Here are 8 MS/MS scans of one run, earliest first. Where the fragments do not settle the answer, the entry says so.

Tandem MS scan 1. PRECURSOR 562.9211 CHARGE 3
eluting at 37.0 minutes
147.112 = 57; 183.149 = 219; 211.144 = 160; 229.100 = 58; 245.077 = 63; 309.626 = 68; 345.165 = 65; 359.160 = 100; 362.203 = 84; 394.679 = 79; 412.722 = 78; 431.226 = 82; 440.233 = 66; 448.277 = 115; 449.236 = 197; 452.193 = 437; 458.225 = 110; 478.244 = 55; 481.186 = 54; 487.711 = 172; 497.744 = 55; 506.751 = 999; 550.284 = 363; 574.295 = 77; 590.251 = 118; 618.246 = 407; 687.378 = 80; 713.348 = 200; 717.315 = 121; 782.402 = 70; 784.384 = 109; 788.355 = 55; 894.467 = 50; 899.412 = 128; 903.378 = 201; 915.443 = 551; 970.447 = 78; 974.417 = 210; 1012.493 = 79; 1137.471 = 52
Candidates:
1. C(+39.99)LSHHVADAYTSSQK (medium, 70%)
2. another sequence or form (very low, 30%)
Interpreted peaks: 452.193 b8++; 618.246 b5+; 550.284 y5+; 974.417 b9+; 903.378 b8+; 713.348 y6+; 449.236 y4+; 487.711 b9++; 899.412 y8+; 717.315 b6+; 590.251 a5+; 784.384 y7+; 359.160 b6++; 362.203 y3+; 431.226 y4-H2O+; 394.679 b7++; 970.447 y9+; 309.626 b5++; 229.100 a2+; 147.112 y1+; 788.355 b7+; 481.186 b4+; 1137.471 b10+

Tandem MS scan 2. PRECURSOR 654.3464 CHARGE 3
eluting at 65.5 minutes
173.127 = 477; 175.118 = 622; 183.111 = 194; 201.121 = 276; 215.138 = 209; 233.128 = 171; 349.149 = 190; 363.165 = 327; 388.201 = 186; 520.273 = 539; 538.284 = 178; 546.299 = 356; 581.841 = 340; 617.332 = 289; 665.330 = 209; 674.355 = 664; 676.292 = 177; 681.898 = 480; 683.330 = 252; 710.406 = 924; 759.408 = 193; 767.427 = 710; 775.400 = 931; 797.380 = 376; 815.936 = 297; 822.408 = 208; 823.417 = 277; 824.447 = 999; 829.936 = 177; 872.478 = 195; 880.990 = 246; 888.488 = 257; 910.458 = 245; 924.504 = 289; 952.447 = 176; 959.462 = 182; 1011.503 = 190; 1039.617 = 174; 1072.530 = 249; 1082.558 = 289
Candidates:
1. EKSVAGQVC(+57.02)LITGAGSGLGR picked at isotope +1 (fairly high, 90%)
Interpreted peaks: 775.400 y9+; 674.355 y8+; 175.118 y1+; 546.299 y6+; 617.332 y7+; 888.488 y10+; 683.330 b7-NH3+; 1072.530 b10+; 388.201 y9++; 959.462 b9+

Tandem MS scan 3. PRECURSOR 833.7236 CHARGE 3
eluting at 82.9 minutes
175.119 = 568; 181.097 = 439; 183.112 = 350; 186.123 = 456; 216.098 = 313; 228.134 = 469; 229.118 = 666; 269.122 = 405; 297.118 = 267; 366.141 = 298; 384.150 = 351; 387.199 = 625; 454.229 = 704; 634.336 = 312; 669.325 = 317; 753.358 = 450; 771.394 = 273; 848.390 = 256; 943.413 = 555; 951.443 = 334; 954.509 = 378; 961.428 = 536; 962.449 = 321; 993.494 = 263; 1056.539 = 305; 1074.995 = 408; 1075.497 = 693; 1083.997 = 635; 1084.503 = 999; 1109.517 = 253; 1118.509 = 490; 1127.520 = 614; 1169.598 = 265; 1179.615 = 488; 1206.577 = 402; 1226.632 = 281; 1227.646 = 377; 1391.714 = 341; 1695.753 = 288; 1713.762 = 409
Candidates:
1. QGGASQ(+0.98)SDKTPEELFHPLGADSQV (very low, 35%)
2. Q(+0.98)GGASQSDKTPEELFHPLGADSQV (very low, 20%)
3. another sequence or form (low, 45%)
Localization is not certain.
Interpreted peaks (top candidate): 1084.503 y20-H2O++; 454.229 internal-PLGAD; 1075.497 b21-NH3++; 229.118 y2-NH3+; 1083.997 b21++; 1127.520 b22++; 943.413 b10-H2O+; 961.428 b10+; 1118.509 b22-H2O++; 228.134 y2-H2O+; 753.358 internal-PEELFH; 1713.762 b16+; 1074.995 b21-H2O++; 384.150 b5-NH3+; 962.449 b18++; 216.098 internal-SQ; 1695.753 b16-H2O+; 297.118 b4-NH3+; 848.390 b16-H2O++

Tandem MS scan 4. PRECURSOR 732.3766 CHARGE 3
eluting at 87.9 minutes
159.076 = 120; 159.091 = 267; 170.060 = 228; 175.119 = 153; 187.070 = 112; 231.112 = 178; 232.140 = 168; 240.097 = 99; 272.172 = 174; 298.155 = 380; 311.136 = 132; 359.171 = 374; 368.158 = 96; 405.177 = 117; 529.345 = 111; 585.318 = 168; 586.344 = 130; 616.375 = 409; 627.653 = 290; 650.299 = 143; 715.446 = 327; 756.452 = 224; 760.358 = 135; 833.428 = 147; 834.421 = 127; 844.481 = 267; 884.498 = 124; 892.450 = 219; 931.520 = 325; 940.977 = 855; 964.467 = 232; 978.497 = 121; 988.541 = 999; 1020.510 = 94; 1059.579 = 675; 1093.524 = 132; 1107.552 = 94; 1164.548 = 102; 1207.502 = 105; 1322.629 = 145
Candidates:
1. WKPPMID(-18.01)NPSYQGIWKPR (very low, 35%)
2. another sequence or form (medium, 65%)
Interpreted peaks: 940.977 y16++; 298.155 b2-NH3+; 627.653 y16+++; 159.091 imm. W; 964.467 b8+; 756.452 y6+; 892.450 y15++; 272.172 y2+; 175.119 y1+; 650.299 internal-PPMID(-18.01)N; 586.344 y4+

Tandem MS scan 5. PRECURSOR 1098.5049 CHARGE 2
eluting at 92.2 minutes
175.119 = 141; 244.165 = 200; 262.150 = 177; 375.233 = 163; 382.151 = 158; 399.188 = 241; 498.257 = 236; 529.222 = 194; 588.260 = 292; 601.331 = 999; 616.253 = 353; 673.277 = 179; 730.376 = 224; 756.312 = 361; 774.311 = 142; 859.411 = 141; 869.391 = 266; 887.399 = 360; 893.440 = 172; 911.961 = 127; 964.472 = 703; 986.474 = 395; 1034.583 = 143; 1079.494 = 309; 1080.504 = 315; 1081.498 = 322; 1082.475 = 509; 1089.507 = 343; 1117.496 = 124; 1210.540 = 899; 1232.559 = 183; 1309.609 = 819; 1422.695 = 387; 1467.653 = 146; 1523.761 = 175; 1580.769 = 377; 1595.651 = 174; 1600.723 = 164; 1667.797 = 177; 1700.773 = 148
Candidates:
1. FFD(-18.01)HSGTLVMDAYEPEISR (fairly high, 85%)
2. another sequence or form (very low, 15%)
Interpreted peaks: 601.331 y5+; 1210.540 y10+; 1309.609 y11+; 964.472 y8+; 986.474 b9+; 1422.695 y12+; 1580.769 y14+; 756.312 b7-H2O+; 887.399 b8+; 616.253 b5+; 1089.507 precursor-H2O++; 1081.498 y9+ 2nd isotope; 1080.504 y9+ isotope; 1079.494 y9+; 588.260 a5+; 869.391 b8-H2O+; 730.376 y6+; 529.222 b4+; 1232.559 b11+; 673.277 b6+; 1667.797 y15+; 262.150 y2+; 1523.761 y13+; 893.440 y7+; 375.233 y3+; 382.151 internal-FD(-18.01)H; 774.311 b7+; 175.119 y1+; 859.411 a8+; 1117.496 b10+

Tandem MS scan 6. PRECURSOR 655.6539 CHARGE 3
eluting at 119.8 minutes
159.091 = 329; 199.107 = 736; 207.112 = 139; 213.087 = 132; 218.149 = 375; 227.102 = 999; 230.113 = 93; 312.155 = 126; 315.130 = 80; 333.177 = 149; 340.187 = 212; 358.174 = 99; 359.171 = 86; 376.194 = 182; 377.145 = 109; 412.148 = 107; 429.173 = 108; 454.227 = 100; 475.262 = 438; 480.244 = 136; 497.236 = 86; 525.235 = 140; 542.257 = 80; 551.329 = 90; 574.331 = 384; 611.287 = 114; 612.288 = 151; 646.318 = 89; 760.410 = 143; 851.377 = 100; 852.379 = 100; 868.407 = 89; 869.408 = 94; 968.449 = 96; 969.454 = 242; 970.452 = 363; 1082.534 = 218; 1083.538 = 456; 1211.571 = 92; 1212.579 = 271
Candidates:
1. AYPD(-18.01)VAALSDGYWVVSNR (very low, 25%)
2. AYPDVAALSD(-18.01)GYWVVSNR (very low, 5%)
3. another sequence or form (medium, 70%)
Localization is not certain.
Interpreted peaks (top candidate): 475.262 y4+; 574.331 y5+; 159.091 imm. W; 376.194 y3+; 760.410 y6+; 207.112 a2+; 429.173 b4+; 359.171 y3-NH3+

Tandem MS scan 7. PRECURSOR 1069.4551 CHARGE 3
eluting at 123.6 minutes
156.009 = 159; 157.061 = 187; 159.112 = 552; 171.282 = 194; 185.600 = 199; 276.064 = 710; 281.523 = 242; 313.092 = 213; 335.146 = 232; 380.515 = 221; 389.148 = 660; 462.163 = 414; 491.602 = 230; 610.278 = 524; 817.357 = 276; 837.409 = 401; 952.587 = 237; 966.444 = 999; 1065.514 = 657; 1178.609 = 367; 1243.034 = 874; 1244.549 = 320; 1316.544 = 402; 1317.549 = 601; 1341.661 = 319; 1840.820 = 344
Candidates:
1. SVC(+57.02)DLFPSYC(+57.02)HN(-17.03)GGQC(+57.02)YLVENIGAFC(+57.02)R (very low, 25%)
2. SVC(+57.02)DLFPSYC(+57.02)HNGGQ(-17.03)C(+57.02)YLVENIGAFC(+57.02)R (very low, 15%)
3. another sequence or form (low, 60%)
Localization is not certain.
Interpreted peaks (top candidate): 966.444 y8+; 1243.034 y21++; 276.064 internal-C(+57.02)D; 389.148 internal-C(+57.02)DL; 1065.514 y9+; 159.112 a2+; 610.278 y5+; 462.163 b4+; 1316.544 y22++; 837.409 y7+; 1178.609 y10+; 1840.820 y16+; 1341.661 y11+; 335.146 y2+

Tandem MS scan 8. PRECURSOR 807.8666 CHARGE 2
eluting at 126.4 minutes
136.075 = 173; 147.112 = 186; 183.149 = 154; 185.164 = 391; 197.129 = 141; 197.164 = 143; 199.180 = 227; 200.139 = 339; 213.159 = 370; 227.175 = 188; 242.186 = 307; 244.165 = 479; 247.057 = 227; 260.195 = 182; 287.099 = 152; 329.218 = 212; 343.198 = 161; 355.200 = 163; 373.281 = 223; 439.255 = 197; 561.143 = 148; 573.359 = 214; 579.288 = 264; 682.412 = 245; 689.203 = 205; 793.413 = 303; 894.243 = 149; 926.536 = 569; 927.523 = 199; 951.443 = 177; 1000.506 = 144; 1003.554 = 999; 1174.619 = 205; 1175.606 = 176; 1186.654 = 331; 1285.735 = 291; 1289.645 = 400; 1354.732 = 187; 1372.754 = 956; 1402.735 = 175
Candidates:
1. C(+39.99)MDGNQPFPVLEPK (very low, 35%)
2. another sequence or form (medium, 65%)
Interpreted peaks: 926.536 y8+; 244.165 y2+; 682.412 y6+; 247.057 a2+; 689.203 b6+; 439.255 internal-PVLE; 147.112 y1+; 355.200 y3-H2O+; 287.099 internal-DGN; 561.143 b5+

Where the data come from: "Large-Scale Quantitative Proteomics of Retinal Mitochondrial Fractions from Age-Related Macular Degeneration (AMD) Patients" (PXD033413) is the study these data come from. Source organism: Homo sapiens. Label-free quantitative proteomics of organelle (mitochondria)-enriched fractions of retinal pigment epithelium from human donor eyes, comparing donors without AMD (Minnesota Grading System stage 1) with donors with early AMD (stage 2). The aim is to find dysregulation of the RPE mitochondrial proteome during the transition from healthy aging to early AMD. The sample was digested using trypsin. Tandem mass spectra were obtained on Orbitrap Fusion Lumos.